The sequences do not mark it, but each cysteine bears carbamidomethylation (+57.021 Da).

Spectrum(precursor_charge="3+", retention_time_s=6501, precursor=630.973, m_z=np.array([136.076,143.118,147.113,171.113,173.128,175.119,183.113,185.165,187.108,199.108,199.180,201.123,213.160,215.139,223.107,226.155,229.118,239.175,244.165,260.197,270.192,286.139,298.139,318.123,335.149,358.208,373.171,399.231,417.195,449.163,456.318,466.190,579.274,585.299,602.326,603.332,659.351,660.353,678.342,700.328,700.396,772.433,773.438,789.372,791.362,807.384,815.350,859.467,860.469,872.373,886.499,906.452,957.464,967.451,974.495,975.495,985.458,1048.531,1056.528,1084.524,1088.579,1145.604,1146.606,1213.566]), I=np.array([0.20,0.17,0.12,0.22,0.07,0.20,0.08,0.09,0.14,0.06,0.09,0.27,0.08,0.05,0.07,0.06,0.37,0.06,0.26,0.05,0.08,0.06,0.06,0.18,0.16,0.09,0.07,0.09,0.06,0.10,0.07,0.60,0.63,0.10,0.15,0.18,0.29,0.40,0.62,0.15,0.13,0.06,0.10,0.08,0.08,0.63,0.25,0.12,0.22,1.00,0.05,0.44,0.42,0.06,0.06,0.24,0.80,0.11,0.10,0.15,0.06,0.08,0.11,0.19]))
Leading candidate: RLEGEDDGIVEVLMCR (prob. 0.99)
Modifications: only the fixed ones
Chemical formula: C77H131N23O28S2
Explained intensity: 67%
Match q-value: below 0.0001
From protein: Enoyl CoA hydratase domain containing 2 (echdc2, A0A8P4GA63)
Organism: Dicentrarchus labrax
Observed mass: 1889.897 Da
Residues whose order the peaks leave open: R1-L2, G4-E5
Peak identities: {"b8": 872.37, "b9": 985.46, "y6": 807.38, "y4": 579.27, "y5": 678.34, "y3": 466.19, "y7": 906.45, "a9": 957.46, "int. VE": 229.12, "int. VE-CO": 201.12, "b7": 815.35, "int. GI": 171.11, "y1": 175.12, "b11": 1213.57, "y2-NH3": 318.12, "int. GI-CO": 143.12, "y2": 335.15, "b10": 1084.52, "b6": 700.33, "a10": 1056.53, "b5": 585.30, "y3-NH3": 449.16, "int. IV-CO": 185.17, "b3": 399.23, "y6-H2O": 789.37, "int. IV": 213.16, "b2": 270.19, "int. DGI": 286.14, "b9-H2O": 967.45}

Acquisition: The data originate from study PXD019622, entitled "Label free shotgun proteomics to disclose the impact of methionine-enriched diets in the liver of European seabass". The sample was obtained from Dicentrarchus labrax. Experimental condition: material: liver; time: 85 days of feeding. Digest: trypsin. The data come from Q Exactive.